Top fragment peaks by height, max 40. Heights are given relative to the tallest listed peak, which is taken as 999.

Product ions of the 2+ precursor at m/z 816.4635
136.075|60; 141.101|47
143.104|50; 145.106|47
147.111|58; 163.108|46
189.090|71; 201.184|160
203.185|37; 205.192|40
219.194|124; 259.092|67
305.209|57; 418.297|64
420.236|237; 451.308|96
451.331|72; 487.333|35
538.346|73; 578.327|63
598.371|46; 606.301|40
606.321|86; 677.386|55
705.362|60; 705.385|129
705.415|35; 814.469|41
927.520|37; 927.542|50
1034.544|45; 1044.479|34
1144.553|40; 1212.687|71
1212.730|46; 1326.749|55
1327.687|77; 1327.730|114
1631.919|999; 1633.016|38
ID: [+304.2054]-DWVLSEFK[+304.2054]
Confidence: near certain
Mods: an iTRAQ 8-plex tag on the N-terminus and an iTRAQ 8-plex tag on K8 | Calculated mass: 1630.9180 Da | Mass error: -3.4 ppm | Backbone bonds with an ion: 5 of 7 | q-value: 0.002 | Order taken from the database: S5-E6, F7-K8
Peak labels: 305.209 = whole tag, 420.236 = b1, 578.327 = a2, 606.321 = b2, 677.386 = a3, 705.385 = b3, 814.469 = y4, 927.542 = y5, 1034.544 = b6, 1212.687 = y7, 1631.919 = parent

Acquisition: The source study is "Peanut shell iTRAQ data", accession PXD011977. organism=Arachis hypogaea. Cleaved with trypsin. The experiment used TripleTOF 5600 as its mass spectrometer.